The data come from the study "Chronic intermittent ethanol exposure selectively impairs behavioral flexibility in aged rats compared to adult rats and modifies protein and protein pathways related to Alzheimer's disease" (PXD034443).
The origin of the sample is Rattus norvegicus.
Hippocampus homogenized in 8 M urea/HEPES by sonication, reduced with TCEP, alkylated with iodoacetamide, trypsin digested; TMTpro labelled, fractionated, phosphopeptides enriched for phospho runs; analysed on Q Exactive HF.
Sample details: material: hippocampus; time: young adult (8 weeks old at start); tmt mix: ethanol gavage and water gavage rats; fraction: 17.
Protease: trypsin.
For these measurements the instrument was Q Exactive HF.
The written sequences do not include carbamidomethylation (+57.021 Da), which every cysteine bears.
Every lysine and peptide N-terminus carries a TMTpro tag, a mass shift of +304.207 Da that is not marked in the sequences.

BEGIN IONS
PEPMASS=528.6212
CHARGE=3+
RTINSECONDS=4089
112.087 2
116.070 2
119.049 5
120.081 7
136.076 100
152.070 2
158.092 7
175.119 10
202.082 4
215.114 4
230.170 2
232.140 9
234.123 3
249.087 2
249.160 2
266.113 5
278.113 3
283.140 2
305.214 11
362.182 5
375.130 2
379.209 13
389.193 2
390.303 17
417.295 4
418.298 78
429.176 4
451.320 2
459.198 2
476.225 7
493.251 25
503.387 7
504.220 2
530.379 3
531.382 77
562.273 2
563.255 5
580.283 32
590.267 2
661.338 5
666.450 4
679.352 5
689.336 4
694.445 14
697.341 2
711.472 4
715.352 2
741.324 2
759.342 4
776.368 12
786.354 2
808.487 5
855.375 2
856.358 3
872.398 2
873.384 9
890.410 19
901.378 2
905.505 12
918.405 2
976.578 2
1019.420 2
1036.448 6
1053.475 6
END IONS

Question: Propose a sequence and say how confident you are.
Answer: LLYNN(-nh3)VSNFGR
P(correct): 90%
Close rivals: nothing close

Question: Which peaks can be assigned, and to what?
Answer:
136.076	imm. Y
418.298	b1
531.382	b2
580.283	y5
493.251	y4
890.410	y8
390.303	a1
694.445	b3
379.209	y3
776.368	y7
905.505	b5
305.214	tag ion
175.119	y1
873.384	y8-NH3
232.140	y2
503.387	a2
120.081	imm. F
158.092	y1-NH3
476.225	y4-NH3
1053.475	y9
1036.448	y9-NH3
362.182	y3-NH3
661.338	y6-H2O
808.487	b4
679.352	y6
563.255	y5-NH3
666.450	a3
759.342	y7-NH3
215.114	y2-NH3
202.082	int(SN)
278.113	int(YN)
112.087	imm. R-NH3
562.273	y5-H2O
872.398	y8-H2O
375.130	int(YNN(-nh3))